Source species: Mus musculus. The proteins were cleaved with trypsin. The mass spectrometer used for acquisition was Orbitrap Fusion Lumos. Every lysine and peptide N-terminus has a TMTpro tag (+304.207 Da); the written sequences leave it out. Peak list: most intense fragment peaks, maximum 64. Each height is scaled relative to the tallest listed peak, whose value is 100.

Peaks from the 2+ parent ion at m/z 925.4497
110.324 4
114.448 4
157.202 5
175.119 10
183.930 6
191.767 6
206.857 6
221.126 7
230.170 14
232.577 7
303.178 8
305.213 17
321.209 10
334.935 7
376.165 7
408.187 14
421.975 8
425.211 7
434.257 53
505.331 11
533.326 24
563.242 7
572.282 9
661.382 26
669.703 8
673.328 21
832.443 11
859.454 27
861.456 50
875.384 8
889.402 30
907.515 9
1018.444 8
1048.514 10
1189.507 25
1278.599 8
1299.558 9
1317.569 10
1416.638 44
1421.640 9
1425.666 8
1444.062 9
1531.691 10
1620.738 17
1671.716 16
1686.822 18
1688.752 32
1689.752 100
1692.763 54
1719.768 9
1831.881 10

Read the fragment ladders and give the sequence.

The precursor appears at m/z 925.4497 with charge 2+; its neutral mass is 1848.885 Da.

y ions in order from the C-terminus, measured from water plus a proton (19.018):
y? 425.211: +406.193 = an unread stretch
y? 572.282: +147.071 = F
y? 673.328: +101.046 = T
y? 889.402: +216.074 = possibly C + L/I, or D + T, or E + S
y? 1018.444: +129.042 = E
y? 1189.507: +171.063 = possibly G + N
y? 1317.569: +128.062 = Q
y? 1416.638: +99.069 = V
Taking the last y ion from MH+ leaves 433.25 = E with the terminal +304.21

Take a proton (1.007) as the start and read the b series from the N-terminus:
b1 434.257: +433.250 = E with the terminal +304.21
b2 533.326: +99.069 = V
b3 661.382: +128.056 = Q
b5 832.443: +171.061 = possibly G + N
b7 1048.514: +216.071 = possibly D + T, or E + S
b9 1278.599: +230.085 = possibly E + T
b10 1425.666: +147.067 = F
From the end of the b ladder to the whole peptide (MH+, less water): 406.22 = an unread stretch

From b 1048.514, y 889.402 and the neutral mass: 87.02 = S
From b 1048.514, y 673.328 and the neutral mass: 129.06 = E

Putting the steps together: EVQ[171.061 Da]ESETF[406.193 Da]. This is not a full sequence.

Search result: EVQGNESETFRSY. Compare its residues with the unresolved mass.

Gap 171.061 -> GN (171.064)
Gap 406.193 -> RSY (406.196)
Total: 1848.881 Da calculated, 1848.885 Da from the precursor.

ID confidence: 0.99
Peak assignments: y3+ = 425.21, y4+ = 572.28, y5+ = 673.33, y7+ = 889.40, y8+ = 1018.44, y10+ = 1189.51, y11+ = 1317.57, y12+ = 1416.64, b1+ = 434.26, b2+ = 533.33, b3+ = 661.38, b5+ = 832.44, b7+ = 1048.51, b9+ = 1278.60, b10+ = 1425.67, y3-NH3+ = 408.19, y11-H2O+ = 1299.56, a2+ = 505.33, intact tag = 305.21